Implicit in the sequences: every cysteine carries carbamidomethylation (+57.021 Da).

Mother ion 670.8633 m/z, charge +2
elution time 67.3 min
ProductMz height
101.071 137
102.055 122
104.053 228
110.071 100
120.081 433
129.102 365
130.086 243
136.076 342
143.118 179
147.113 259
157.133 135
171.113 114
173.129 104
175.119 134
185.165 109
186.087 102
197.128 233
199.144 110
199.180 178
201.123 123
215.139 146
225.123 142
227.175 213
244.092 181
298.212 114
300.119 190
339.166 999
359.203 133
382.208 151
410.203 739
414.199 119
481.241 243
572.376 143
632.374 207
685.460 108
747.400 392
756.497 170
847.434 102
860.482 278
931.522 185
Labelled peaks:
| m/z | ion |
|---|---|
| 101.07 | Q immonium |
| 102.06 | E immonium |
| 129.10 | y1-H2O |
| 130.09 | y1-NH3 |
| 147.11 | y1 |
| 173.13 | int. SL-CO |
| 186.09 | int. NA |
| 197.13 | a2 |
| 201.12 | int. SL |
| 225.12 | b2 |
| 339.17 | b3 |
| 382.21 | a4 |
| 410.20 | b4 |
| 481.24 | b5 |
| 632.37 | y5 |
| 747.40 | y6 |
| 860.48 | y7 |
| 931.52 | y8 |
Call: (pyro)-QLNAAIDSLREK [0.99]
Elemental formula: C57H97N17O20
Monoisotopic mass: 1339.7096 Da
Error: +1.8 ppm
Share of listed intensity explained: 58%
Cleavages seen: 7 of 11
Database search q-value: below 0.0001
Protein match: Arginine/ornithine periplasmic binding protein-dependent transporter (aotJ, B6EH61)
Residues: 229-240
Observed mass: 1339.712 Da
Another precursor seems to contribute: AVNEVGAAPSDLMAILQALK (3+, m/z 671.03): b2 171.11, b4 414.20, y5 572.38, y6 685.46, y7 756.50

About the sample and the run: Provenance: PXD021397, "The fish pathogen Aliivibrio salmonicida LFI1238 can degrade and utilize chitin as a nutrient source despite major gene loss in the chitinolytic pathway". Species sampled: Aliivibrio salmonicida LFI1238. Conditions of this sample: strain: LFI1238; medium: minimal medium with 1% beta-chitin as sole carbon source; time: mid-exponential phase. Proteolytic enzyme: trypsin. Instrument = Q Exactive; fragmentation = HCD.